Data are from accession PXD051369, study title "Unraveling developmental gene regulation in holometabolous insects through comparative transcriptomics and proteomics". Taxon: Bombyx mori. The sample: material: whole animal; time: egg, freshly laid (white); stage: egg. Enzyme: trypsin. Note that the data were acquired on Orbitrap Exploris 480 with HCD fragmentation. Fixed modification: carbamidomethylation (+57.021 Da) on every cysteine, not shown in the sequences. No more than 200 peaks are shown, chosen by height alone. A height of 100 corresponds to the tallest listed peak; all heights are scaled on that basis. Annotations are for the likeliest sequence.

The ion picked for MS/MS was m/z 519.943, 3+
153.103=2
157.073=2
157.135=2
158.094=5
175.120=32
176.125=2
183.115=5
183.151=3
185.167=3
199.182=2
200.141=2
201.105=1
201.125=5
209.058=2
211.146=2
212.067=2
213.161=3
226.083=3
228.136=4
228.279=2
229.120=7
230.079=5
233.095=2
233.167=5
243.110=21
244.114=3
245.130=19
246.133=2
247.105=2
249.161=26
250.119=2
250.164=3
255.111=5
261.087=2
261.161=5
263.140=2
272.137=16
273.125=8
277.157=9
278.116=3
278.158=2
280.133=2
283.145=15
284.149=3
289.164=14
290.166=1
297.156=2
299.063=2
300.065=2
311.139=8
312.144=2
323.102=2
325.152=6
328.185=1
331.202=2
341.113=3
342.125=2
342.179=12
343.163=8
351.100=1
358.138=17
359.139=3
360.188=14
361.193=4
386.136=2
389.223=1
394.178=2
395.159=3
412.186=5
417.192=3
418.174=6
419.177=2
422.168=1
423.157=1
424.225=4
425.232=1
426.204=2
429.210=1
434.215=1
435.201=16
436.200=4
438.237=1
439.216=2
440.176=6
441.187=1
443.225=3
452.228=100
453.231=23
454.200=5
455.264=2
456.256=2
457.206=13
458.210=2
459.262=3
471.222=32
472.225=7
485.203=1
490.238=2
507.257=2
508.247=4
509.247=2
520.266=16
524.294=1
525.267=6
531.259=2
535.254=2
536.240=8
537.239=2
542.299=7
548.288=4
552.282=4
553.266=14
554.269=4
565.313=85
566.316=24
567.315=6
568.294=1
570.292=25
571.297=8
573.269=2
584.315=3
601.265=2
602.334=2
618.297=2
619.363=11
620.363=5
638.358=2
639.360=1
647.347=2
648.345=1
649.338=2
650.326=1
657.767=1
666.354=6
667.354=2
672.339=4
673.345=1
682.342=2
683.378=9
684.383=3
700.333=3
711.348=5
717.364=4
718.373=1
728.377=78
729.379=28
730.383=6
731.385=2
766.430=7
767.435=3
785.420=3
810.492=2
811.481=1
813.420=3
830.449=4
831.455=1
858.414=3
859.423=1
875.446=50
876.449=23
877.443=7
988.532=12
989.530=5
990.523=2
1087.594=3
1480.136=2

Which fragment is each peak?
452.228 [y3], 565.313 [y4], 728.377 [y5], 875.446 [y6], 471.222 [b4], 175.120 [y1], 729.379 [y5 M+1], 249.161 [internal YI-CO], 570.292 [b5], 566.316 [y4 M+1], 876.449 [y6 M+1], 453.231 [y3 M+1], 243.110 [internal NQ], 358.138 [internal DNQ], 435.201 [y3-NH3], 272.137 [y2-NH3], 283.145 [internal FY-CO], 289.164 [y2], 553.266 [b5-NH3], 457.206 [internal DNQV], 342.179 [internal NQV], 988.532 [y7], 683.378 [b6], 277.157 [internal YI], 311.139 [internal FY], 343.163 [b3], 571.297 [b5 M+1], 229.120 [b2], 542.299 [a5], 472.225 [b4 M+1], 325.152 [b3-H2O], 666.354 [b6-NH3], 730.383 [y5 M+2], 567.315 [y4 M+2], 233.167 [internal LF-CO], 261.161 [internal LF], 989.530 [y7 M+1], 201.125 [a2], 158.094 [y1-NH3], 230.079 [internal DN], 711.348 [y5-NH3], 454.200 [b4-NH3], 554.269 [b5-NH3 M+1], 830.449 [b7], 436.200 [y3-NH3 M+1], 424.225 [internal LFY], 552.282 [b5-H2O], 228.136 [internal QV], 548.288 [y4-NH3], 813.420 [b7-NH3], 213.161 [internal VL], 185.167 [internal VL-CO], 250.164 [internal YI-CO M+1], 278.116 [internal YN], 684.383 [b6 M+1], 244.114 [internal NQ M+1], 858.414 [y6-NH3], 359.139 [internal DNQ M+1], 443.225 [a4], 1087.594 [y8], 284.149 [internal FY-CO M+1], 458.210 [internal DNQV M+1], 667.354 [b6-NH3 M+1], 455.264 [internal NQVL], 250.119 [internal YN-CO], 200.141 [internal QV-CO], 312.144 [internal FY M+1], 176.125 [y1 M+1], 278.158 [internal YI M+1], 731.385 [y5 M+3], 831.455 [b7 M+1], 434.215 [y3-H2O], 859.423 [y6-NH3 M+1], 290.166 [y2 M+1], 425.232 [internal LFY M+1]

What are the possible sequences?
LDNQVLFYIYNR - 0.99

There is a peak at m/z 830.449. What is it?
m/z 830.449: b7, the first 7 residues (LDNQVLF), charge 1+.

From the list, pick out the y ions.
y1, y2, y3, y4, y5, y6, y7 and y8.